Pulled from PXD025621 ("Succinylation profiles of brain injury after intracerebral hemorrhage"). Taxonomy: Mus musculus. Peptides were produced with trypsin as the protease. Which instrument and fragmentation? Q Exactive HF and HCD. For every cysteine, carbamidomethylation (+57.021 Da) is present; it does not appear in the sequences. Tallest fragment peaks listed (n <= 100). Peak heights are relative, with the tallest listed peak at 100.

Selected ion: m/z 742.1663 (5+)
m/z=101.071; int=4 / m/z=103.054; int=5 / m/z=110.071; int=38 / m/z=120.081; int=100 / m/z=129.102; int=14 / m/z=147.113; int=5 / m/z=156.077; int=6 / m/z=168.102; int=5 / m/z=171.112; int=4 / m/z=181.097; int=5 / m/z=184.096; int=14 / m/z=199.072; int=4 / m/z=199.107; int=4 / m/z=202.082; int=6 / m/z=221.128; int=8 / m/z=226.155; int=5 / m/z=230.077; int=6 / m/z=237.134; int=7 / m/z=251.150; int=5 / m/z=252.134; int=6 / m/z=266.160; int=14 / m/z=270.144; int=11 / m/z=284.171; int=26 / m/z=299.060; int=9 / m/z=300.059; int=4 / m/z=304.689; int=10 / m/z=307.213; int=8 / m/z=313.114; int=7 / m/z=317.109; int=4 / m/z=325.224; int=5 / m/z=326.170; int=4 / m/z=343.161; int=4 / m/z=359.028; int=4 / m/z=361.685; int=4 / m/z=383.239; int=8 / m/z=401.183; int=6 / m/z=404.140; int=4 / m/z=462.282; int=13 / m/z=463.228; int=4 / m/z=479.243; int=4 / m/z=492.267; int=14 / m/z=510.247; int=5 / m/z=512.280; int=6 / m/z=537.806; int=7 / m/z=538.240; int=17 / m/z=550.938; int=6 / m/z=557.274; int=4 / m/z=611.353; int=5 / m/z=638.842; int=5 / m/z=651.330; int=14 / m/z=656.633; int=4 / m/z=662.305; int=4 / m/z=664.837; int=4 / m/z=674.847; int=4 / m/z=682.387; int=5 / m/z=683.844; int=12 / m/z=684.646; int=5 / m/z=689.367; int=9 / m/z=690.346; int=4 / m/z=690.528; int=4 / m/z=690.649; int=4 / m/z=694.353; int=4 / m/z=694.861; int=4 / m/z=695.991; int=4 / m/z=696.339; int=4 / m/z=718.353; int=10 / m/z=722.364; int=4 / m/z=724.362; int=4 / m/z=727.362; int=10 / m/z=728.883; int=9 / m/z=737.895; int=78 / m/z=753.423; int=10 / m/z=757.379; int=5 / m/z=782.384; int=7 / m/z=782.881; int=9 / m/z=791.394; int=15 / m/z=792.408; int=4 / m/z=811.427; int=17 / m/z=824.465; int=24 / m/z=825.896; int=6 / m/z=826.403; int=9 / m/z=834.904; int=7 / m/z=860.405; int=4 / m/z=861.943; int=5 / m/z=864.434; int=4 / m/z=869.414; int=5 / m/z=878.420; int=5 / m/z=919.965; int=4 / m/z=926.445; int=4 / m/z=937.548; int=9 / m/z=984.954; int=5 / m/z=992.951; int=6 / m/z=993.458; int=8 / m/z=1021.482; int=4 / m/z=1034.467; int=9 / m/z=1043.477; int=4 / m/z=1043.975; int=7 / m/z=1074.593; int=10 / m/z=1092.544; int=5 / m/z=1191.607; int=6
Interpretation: KPVHPNDHVNK[+100.0160]SQSSNDTFPTAMHIAAAVEVHK
Estimated confidence: high, 99%
Theoretical neutral mass: 3705.7958 Da
Precursor mass error: -0.2 ppm
Share of listed intensity explained: 79%
Bonds covered: 24 of 32
Protein match: Fumarate hydratase, mitochondrial (Fh, P97807)
Protein's organism: Mus musculus
Order not shown by the fragments: K1-P2, P5-H8, V9-K11, N16-D17, A22-M23
Explained peaks:
Q immonium 101.07
H immonium 110.07
F immonium 120.08
y1-H2O 129.10
y1 147.11
int(AV) 171.11
int(PT-H2O) 181.10
int(PT) 199.11
int(SN) 202.08
b2 226.16
int(ND) 230.08
int(VH) 237.13
int(HI) 251.15
int(PTA-H2O) 252.13
y2-H2O 266.16
int(PTA) 270.14
y2 284.17
b3-H2O 307.21
int(SND) 317.11
b3 325.22
int(NK[+100.0160]) 343.16
y3 383.24
int(PTAM) 401.18
int(SSND) 404.14
b4 462.28
b8++ 463.23
y14+++ 492.27
y4 512.28
y10++ 537.81
int(PTAMH) 538.24
y5 611.35
y12++ 638.84
y18+++ 651.33
b17+++ 662.31
b11-H2O++ 674.85
y6 682.39
b11++ 683.84
y13++ 689.37
b18+++ 695.99
b12-H2O++ 718.35
b12++ 727.36
y14-H2O++ 728.88
y14++ 737.90
y7 753.42
b13-H2O++ 782.38
b13-NH3++ 782.88
b13++ 791.39
y15++ 811.43
y8 824.47
b14-H2O++ 825.90
b14-NH3++ 826.40
b14++ 834.90
y16++ 861.94
b15-H2O++ 869.41
b15++ 878.42
b16-H2O++ 926.45
y9 937.55
b17++ 992.95
b17++ isotope 993.46
b18-H2O++ 1034.47
b18++ 1043.48
b18++ isotope 1043.98
y10 1074.59